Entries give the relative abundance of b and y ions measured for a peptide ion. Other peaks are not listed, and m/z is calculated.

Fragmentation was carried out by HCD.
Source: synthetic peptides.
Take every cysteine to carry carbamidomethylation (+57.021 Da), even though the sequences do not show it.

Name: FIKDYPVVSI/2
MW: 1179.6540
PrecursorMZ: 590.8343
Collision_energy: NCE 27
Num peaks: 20
132.102 16 y1
219.134 100 y2
261.160 4 b2
318.202 11 y3
382.703 25 b6++
389.255 1 b3
417.271 1 y4
432.237 11 b7++
481.771 7 b8++
504.282 4 b4
514.324 5 y5
525.287 6 b9++
667.345 19 b5
677.387 1 y6
764.398 3 b6
863.466 54 b7
920.509 10 y8
962.535 43 b8
1033.593 1 y9
1049.567 6 b9

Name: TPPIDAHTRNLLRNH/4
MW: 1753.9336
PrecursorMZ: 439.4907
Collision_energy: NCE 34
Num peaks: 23
156.077 22 y1
199.108 12 b2
270.120 4 y2
341.865 1 y8+++
387.551 3 y9+++
411.230 7 y10+++
426.221 3 y3
449.573 3 y11+++
461.770 2 y7++
487.267 6 y12+++
495.262 2 b9++
512.294 17 y8++
519.618 26 y13+++
539.305 11 y4
551.969 5 y14+++
580.823 11 y9++
608.825 2 b11++
616.342 43 y10++
652.389 2 y5
673.855 100 y11++
730.397 50 y12++
766.432 2 y6
778.924 11 y13++

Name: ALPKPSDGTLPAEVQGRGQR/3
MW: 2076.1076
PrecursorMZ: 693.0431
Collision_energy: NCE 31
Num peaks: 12
175.119 1 y1
185.128 2 b2
282.181 1 b3
400.728 1 y7++
549.294 2 y10++
605.836 1 y11++
684.871 16 y13++
742.384 4 y14++
785.900 5 y15++
834.427 100 y16++
898.474 5 y17++
947.000 14 y18++

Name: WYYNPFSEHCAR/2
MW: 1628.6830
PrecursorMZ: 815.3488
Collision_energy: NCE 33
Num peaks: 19
175.119 7 y1
246.156 4 y2
350.150 47 b2
380.164 2 y6++
406.187 10 y3
453.698 2 y7++
502.224 31 y8++
513.213 10 b3
543.246 23 y4
559.246 4 y9++
627.256 2 b4
640.777 3 y10++
672.288 9 y5
759.320 24 y6
906.389 13 y7
1003.441 100 y8
1117.484 33 y9
1280.548 36 y10
1443.611 5 y11